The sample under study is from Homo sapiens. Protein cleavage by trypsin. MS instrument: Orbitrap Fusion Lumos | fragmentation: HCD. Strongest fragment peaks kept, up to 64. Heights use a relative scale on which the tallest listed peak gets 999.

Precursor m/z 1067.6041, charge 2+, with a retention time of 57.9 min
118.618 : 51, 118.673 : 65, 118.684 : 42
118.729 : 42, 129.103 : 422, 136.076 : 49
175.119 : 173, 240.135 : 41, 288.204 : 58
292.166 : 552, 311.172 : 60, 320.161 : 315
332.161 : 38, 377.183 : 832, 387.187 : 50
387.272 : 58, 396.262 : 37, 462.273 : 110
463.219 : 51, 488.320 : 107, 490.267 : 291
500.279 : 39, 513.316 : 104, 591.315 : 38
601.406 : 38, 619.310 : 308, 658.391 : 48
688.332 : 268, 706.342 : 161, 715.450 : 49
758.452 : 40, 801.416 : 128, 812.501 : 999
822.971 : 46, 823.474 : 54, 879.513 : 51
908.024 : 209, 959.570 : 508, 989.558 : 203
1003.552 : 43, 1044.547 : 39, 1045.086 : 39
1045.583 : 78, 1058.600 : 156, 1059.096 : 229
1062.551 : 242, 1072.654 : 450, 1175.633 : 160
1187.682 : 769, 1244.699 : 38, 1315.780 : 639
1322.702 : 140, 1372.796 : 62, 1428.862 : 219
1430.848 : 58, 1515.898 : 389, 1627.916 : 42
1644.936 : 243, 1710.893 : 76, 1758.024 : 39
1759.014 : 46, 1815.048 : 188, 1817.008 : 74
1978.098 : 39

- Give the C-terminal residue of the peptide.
  Arginine, R.

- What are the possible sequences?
  [+57.0215]-VYGLESLKDLFPNLTVIR
ID confidence: 0.85
Close rivals: none close

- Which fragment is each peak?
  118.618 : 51 n/a, 118.673 : 65 n/a, 118.684 : 42 n/a
118.729 : 42 n/a, 129.103 : 422 a1, 136.076 : 49 imm Y
175.119 : 173 y1, 240.135 : 41 n/a, 288.204 : 58 y2
292.166 : 552 a2, 311.172 : 60 n/a, 320.161 : 315 b2
332.161 : 38 n/a, 377.183 : 832 b3, 387.187 : 50 internal GLES
387.272 : 58 y3, 396.262 : 37 n/a, 462.273 : 110 a4
463.219 : 51 internal YGLE, 488.320 : 107 y4, 490.267 : 291 b4
500.279 : 39 n/a, 513.316 : 104 n/a, 591.315 : 38 a5
601.406 : 38 y5, 619.310 : 308 b5, 658.391 : 48 y11^2+
688.332 : 268 b6-18, 706.342 : 161 b6, 715.450 : 49 y6
758.452 : 40 y13^2+, 801.416 : 128 b7-18, 812.501 : 999 y7
822.971 : 46 y14^2+, 823.474 : 54 y14^2+ 13C, 879.513 : 51 y15^2+
908.024 : 209 y16^2+, 959.570 : 508 y8, 989.558 : 203 y17^2+
1003.552 : 43 n/a, 1044.547 : 39 b9-18, 1045.086 : 39 n/a
1045.583 : 78 n/a, 1058.600 : 156 precursor-18^2+, 1059.096 : 229 precursor-17^2+
1062.551 : 242 b9, 1072.654 : 450 y9, 1175.633 : 160 b10
1187.682 : 769 y10, 1244.699 : 38 n/a, 1315.780 : 639 y11
1322.702 : 140 b11, 1372.796 : 62 n/a, 1428.862 : 219 y12
1430.848 : 58 n/a, 1515.898 : 389 y13, 1627.916 : 42 y14-17
1644.936 : 243 y14, 1710.893 : 76 n/a, 1758.024 : 39 y15
1759.014 : 46 y15 13C, 1815.048 : 188 y16, 1817.008 : 74 n/a
1978.098 : 39 y17

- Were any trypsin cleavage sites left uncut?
  1 skipped, after K8.